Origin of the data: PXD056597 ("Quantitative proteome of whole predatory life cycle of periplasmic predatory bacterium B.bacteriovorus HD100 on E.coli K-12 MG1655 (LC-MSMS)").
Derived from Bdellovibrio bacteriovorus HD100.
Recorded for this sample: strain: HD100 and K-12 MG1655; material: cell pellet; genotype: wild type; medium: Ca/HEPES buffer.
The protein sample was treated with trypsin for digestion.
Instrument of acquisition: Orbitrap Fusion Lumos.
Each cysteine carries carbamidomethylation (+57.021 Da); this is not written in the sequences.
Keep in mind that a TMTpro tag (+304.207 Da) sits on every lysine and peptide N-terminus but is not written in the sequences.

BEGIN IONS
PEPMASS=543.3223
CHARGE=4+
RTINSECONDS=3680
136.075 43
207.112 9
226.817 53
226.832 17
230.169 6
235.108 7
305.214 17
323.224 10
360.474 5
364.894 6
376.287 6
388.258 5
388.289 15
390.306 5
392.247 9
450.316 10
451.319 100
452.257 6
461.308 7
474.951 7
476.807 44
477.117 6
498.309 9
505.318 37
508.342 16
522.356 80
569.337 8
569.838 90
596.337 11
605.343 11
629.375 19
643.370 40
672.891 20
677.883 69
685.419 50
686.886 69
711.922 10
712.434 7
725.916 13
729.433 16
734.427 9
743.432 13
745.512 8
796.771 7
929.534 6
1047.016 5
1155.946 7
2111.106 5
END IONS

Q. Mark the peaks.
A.
y1+ +K	451.319
y2+ +A	522.356
y3+ +Y	685.419
b1+ +S	392.247
b3++ +QK	476.807
b4++ +G	505.318
b5++ +E	569.838
b6++ +F	643.370
b7++ +S	686.886
b8++ +I	743.432
b7-H2O++	677.883
b8-H2O++	734.427
int. FS-CO	207.112
int. FS	235.108
Y immonium	136.075
intact tag	305.214

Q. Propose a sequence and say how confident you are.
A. SQKGEFSIYAK
Estimated probability: 99%